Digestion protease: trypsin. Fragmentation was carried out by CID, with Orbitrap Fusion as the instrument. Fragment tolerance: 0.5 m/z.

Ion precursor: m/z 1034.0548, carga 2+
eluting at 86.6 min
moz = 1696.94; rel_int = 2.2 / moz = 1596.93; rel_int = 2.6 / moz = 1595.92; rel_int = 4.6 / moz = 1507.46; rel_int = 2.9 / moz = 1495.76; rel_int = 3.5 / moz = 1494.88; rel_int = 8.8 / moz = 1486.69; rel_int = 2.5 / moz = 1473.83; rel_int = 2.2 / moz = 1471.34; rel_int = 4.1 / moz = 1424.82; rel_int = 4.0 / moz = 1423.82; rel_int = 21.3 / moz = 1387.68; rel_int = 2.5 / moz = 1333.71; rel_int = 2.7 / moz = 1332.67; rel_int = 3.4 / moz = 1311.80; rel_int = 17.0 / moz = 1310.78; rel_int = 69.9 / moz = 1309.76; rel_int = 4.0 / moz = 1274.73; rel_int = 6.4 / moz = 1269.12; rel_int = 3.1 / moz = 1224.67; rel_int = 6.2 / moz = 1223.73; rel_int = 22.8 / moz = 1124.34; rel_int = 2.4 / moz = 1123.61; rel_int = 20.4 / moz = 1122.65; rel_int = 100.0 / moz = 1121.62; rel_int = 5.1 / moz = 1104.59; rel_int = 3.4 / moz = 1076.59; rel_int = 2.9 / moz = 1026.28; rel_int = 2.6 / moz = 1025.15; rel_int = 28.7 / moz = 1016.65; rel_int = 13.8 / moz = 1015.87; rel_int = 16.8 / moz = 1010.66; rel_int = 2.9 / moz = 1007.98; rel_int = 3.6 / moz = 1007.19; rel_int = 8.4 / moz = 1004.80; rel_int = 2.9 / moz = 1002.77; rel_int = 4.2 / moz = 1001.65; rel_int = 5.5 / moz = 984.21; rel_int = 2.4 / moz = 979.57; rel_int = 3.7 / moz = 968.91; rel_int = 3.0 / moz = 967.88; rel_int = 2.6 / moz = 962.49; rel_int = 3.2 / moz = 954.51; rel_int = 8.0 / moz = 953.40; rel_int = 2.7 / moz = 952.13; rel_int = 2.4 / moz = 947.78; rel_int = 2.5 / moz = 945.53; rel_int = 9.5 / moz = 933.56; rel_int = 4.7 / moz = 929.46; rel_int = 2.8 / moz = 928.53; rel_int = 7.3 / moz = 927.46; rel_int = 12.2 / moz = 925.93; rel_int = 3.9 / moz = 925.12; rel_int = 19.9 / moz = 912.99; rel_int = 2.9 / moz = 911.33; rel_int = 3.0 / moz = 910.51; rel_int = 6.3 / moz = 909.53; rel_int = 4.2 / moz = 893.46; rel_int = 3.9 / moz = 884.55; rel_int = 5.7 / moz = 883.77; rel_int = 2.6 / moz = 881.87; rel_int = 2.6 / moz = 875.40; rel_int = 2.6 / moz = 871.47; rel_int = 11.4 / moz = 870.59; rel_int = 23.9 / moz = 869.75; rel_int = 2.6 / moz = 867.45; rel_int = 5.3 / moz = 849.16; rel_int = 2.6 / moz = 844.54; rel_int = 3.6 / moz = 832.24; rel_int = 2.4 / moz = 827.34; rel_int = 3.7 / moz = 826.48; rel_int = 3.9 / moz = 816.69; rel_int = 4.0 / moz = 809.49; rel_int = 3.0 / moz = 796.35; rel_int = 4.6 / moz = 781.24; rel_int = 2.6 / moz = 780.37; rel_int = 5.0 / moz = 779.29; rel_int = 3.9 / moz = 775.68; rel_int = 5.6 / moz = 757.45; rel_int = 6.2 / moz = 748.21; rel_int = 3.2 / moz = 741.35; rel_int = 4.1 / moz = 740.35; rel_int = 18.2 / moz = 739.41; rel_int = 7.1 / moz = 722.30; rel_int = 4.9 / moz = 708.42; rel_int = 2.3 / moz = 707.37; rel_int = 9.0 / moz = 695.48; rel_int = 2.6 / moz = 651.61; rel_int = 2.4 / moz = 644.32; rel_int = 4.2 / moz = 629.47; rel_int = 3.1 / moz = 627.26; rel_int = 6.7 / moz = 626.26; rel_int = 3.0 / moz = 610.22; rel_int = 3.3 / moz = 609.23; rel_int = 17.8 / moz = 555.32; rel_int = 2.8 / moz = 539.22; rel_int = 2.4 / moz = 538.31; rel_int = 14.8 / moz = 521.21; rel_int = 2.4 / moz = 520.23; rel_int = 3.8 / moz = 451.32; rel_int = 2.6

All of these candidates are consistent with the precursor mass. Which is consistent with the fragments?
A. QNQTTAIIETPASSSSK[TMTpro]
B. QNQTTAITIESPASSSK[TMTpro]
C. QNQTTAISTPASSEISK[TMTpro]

Option C. Matching b and y ions: 15 for A, 13 for B and 21 for C.

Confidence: 0.99
Labelled peaks: y1 451.32, y2 538.31, y2 isotope 539.22, b5-H2O 555.32, b6-H2O 626.26, b6-NH3 627.26, b6 644.32, b7-H2O 739.41, b7-NH3 740.35, b7-NH3 isotope 741.35, b7 757.45, b8-H2O 826.48, b8 844.54, y5 867.45, b9-H2O 927.46, b9 945.53, y6 954.51, parent-H2O^2 1025.15, y8-H2O 1104.59, y8 1122.65, y8 isotope 1123.61, y9 1223.73, y9 isotope 1224.67, y10 1310.78, y10 isotope 1311.80, y11 1423.82, y11 isotope 1424.82, y12 1494.88, y12 isotope 1495.76, y13 1595.92, y13 isotope 1596.93, y14 1696.94